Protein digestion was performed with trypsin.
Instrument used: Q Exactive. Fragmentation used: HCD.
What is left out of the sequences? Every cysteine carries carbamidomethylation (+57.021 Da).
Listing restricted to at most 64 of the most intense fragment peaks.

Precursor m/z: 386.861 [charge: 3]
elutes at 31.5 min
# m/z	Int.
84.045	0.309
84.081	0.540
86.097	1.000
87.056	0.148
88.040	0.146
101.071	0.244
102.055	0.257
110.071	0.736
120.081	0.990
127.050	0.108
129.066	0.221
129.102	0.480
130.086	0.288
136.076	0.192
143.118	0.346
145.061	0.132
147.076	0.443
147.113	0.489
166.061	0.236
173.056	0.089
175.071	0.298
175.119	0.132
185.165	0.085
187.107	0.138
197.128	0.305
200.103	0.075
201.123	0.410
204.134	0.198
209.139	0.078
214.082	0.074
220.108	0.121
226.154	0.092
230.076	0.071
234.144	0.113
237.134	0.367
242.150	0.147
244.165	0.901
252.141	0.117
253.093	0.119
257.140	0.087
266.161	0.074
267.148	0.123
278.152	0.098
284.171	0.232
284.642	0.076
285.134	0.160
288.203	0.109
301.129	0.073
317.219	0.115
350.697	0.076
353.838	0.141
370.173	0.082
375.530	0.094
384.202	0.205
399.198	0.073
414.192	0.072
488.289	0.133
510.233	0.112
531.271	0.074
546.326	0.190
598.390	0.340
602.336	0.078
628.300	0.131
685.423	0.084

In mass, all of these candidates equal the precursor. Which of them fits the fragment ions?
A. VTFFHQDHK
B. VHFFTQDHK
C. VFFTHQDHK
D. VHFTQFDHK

B fits best. Matching b and y ions: 5 for A, 8 for B, 4 for C and 6 for D.

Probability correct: 99%
Fragment ions:
mz,ion
120.081,F immonium
110.071,H immonium
84.081,K-NH3 immonium
147.113,y1
129.102,y1-H2O
237.134,b2
84.045,Q-NH3 immonium
130.086,y1-NH3
101.071,Q immonium
284.171,y2
384.202,b3
88.040,D immonium
353.838,y8(3+)
628.300,y5
267.148,y2-NH3
510.233,y4-NH3
209.139,a2
200.103,y3(2+)
266.161,y2-H2O
531.271,b4
399.198,y3